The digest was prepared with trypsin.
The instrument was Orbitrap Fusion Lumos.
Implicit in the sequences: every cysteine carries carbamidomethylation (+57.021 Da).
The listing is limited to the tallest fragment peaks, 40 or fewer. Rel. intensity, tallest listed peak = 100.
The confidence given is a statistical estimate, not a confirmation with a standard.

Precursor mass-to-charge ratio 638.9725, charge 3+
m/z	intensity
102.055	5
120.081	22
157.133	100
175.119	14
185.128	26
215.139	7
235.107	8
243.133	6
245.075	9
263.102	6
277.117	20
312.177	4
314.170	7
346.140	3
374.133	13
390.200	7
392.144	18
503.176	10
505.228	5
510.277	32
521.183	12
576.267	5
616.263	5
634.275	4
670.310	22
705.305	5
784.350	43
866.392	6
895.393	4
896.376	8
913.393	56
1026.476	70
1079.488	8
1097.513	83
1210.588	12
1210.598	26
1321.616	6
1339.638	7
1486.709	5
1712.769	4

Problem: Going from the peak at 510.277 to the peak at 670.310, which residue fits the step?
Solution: A gap of 160.033 fits cysteine (C) with carbamidomethylation, residue mass 160.031.

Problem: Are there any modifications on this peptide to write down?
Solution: Negative.

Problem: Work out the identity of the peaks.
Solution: 175.119 -> y1 | 312.177 -> y2 | 510.277 -> y4 | 670.310 -> y5 | 784.350 -> y6 | 913.393 -> y7 | 1026.476 -> y8 | 1097.513 -> y9 | 1210.598 -> y10 | 1339.638 -> y11 | 1486.709 -> y12 | 185.128 -> b2 | 314.170 -> b3 | 576.267 -> b5 | 705.305 -> b6 | 505.228 -> y8-NH3 2+ | 1712.769 -> y14-H2O | 157.133 -> a2 | 215.139 -> internal IE-CO | 235.107 -> internal DF-CO | 243.133 -> internal IE | 245.075 -> internal ED | 263.102 -> internal DF | 277.117 -> internal FE | 374.133 -> internal EDF-H2O | 390.200 -> internal FEL | 392.144 -> internal EDF | 521.183 -> internal EDFE | 102.055 -> imm. E | 120.081 -> imm. F

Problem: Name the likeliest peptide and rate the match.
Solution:
  AIEDFELALENCPTHR - 0.99

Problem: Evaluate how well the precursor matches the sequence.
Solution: Error +0.8 ppm vs. calculated m/z 638.9720.